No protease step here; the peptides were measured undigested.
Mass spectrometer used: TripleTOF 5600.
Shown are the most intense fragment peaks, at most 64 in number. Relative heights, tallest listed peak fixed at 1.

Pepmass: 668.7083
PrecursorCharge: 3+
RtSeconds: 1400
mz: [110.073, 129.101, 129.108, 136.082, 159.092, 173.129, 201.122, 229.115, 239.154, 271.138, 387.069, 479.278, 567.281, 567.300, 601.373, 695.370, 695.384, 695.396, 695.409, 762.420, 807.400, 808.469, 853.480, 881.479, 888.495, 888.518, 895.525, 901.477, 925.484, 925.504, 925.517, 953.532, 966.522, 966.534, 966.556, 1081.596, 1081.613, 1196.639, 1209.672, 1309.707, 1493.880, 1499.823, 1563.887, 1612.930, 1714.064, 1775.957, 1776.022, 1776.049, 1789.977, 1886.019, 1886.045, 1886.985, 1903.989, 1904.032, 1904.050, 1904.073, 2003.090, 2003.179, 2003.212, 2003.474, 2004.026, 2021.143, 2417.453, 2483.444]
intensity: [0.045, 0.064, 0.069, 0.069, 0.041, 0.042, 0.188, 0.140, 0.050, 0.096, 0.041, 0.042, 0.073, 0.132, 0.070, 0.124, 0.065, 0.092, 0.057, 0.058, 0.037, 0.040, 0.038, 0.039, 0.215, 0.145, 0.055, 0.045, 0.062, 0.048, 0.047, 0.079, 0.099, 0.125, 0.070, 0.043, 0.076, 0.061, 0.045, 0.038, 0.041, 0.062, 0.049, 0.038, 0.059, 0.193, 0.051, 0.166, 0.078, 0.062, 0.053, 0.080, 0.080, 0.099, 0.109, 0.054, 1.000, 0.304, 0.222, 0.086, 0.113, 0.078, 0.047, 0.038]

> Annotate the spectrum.
567.281 y(4); 695.384 y(5) +K; 808.469 y(6) +L; 895.525 y(7) +S; 966.534 y(8) +A; 1499.823 y(12); 1612.930 y(13) +I; 1775.957 y(14) +Y; 888.495 y(14)^2+; 229.115 b(2) +VE; 762.420 b(6); 925.484 b(7) +Y; 1196.639 b(10) +IAS; 1309.707 b(11) +L; 1886.985 y(15)-18; 201.122 a(2)

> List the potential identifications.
{"VEYITRYIASLKQRYT": "99%"}

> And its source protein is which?
Proteasome subunit alpha type-7 (PSMA7, O14818), residues 104 to 119.

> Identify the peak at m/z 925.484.
m/z 925.484 is identified as b(7), representing the first 7 residues (VEYITRY), charge 1+.

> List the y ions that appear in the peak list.
y4, y5, y6, y7, y8, y12, y13 and y14.

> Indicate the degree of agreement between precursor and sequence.
The calculated m/z is 668.7019, so the error is +9.5 ppm.